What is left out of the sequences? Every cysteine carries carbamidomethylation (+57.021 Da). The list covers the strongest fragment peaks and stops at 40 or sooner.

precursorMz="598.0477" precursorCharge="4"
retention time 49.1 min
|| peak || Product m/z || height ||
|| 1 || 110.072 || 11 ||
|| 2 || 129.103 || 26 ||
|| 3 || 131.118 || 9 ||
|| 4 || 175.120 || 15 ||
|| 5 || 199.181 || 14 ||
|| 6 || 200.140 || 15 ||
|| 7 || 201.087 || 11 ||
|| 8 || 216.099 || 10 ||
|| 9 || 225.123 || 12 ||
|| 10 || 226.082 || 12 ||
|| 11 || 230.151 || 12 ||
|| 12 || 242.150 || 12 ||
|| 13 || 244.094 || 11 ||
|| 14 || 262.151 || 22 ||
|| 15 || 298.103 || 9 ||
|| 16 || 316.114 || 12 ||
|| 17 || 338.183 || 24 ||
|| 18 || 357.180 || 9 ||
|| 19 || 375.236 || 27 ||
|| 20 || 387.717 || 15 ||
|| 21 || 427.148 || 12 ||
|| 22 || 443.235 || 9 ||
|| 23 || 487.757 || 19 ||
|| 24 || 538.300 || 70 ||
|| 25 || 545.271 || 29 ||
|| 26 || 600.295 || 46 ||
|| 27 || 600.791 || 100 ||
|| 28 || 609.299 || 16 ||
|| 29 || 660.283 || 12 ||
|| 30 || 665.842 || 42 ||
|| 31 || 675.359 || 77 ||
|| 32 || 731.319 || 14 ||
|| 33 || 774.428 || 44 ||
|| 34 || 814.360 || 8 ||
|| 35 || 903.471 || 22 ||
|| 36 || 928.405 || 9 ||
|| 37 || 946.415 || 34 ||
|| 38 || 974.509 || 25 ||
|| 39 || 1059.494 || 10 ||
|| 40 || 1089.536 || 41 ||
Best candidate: TKEEGN(+0.98)ATNILQDAEVHYISR
Confidence in the match: 99%
Mods: deamidation on N6
Calculated mass: 2388.1557 Da
Error: +2.5 ppm
Matched intensity: 89%
Protein: Transmembrane protease serine 12 (TMPRSS12, Q86WS5)
Order not fixed by the main ion series: T1-K2, E3-N6, T8-N9
Annotation: immonium H 110.072 | y1 175.120 | internal-AE 201.087 | internal-TN 216.099 | b2 230.151 | internal-LQ 242.150 | internal-QD 244.094 | y2 262.151 | internal-EEG-H2O 298.103 | internal-EEG 316.114 | y5 2+ 338.183 | internal-LQD 357.180 | y3 375.236 | y6 2+ 387.717 | y7-H2O 2+ 443.235 | y8 2+ 487.757 | y4 538.300 | y9 2+ 545.271 | y10-H2O 2+ 600.295 | y10-NH3 2+ 600.791 | y10 2+ 609.299 | b6 660.283 | y11 2+ 665.842 | y5 675.359 | b7 731.319 | y6 774.428 | b8-H2O 814.360 | y7 903.471 | b9-H2O 928.405 | b9 946.415 | y8 974.509 | b10 1059.494 | y9 1089.536

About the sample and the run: The sample was prepared from Homo sapiens. The proteins underwent trypsin digestion. The experiment used HCD for fragmentation.